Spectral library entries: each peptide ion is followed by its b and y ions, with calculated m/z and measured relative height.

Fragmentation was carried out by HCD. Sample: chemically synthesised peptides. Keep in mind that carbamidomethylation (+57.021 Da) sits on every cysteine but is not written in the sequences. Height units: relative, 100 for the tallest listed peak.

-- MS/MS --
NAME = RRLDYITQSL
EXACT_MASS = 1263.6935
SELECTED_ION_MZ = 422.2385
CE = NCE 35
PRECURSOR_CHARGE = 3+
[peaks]
132.102 33 y1
157.108 1 b2 2+
219.134 16 y2
271.164 100 b4 2+
313.210 2 b2
352.696 34 b5 2+
409.238 23 b6 2+
459.761 18 b7 2+
523.791 17 b8 2+
541.320 7 b4
567.307 3 b9 2+
704.384 4 b5
817.468 2 b6

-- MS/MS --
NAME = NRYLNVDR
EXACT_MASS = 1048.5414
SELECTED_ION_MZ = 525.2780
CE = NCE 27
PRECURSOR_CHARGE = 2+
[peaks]
175.119 100 y1
271.151 10 b2
290.146 4 y2
389.214 3 y3
434.215 2 b3
468.257 4 y7 2+
503.257 11 y4
547.299 5 b4
616.341 9 y5
661.342 8 b5
760.410 8 b6
779.405 20 y6
875.437 73 b7

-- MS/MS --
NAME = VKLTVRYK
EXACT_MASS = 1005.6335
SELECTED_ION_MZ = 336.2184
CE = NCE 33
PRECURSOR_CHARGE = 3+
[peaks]
147.113 37 y1
310.176 10 y2
390.242 7 y6 2+
454.290 9 y7 2+
466.277 11 y3
565.346 29 y4
666.393 100 y5
779.477 46 y6

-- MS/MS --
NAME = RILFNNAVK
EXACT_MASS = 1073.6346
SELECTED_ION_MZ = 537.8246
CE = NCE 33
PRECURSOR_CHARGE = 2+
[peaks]
147.113 55 y1
246.181 27 y2
265.676 2 b4 2+
270.192 4 b2
317.218 6 y3
322.698 7 b5 2+
379.719 37 b6 2+
383.277 30 b3
415.238 19 b7 2+
431.261 3 y4
530.345 23 b4
545.304 3 y5
644.388 60 b5
692.373 3 y6
758.431 89 b6
805.457 4 y7
829.468 100 b7
918.541 2 y8
928.536 39 b8

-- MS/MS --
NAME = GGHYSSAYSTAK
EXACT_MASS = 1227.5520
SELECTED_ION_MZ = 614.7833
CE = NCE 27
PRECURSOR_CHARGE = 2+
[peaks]
147.113 20 y1
218.150 13 y2
252.109 89 b3
319.198 9 y3
406.230 13 y4
415.172 38 b4
502.204 16 b5
557.762 100 y10 2+
569.293 8 y5
586.273 10 y11 2+
589.237 5 b6
640.330 8 y6
660.274 6 b7
727.362 25 y7
814.394 100 y8
823.337 9 b8
910.369 5 b9
977.457 94 y9
1011.417 4 b10
1082.454 16 b11

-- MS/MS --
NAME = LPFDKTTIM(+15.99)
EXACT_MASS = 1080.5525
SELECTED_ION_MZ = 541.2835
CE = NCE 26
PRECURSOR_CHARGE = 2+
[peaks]
166.053 24 y1
211.144 8 b2
279.137 3 y2
436.215 3 y7 2+
484.742 100 y8 2+
609.328 1 y5
724.355 7 y6
803.430 5 b7
871.423 24 y7
916.514 11 b8
968.476 8 y8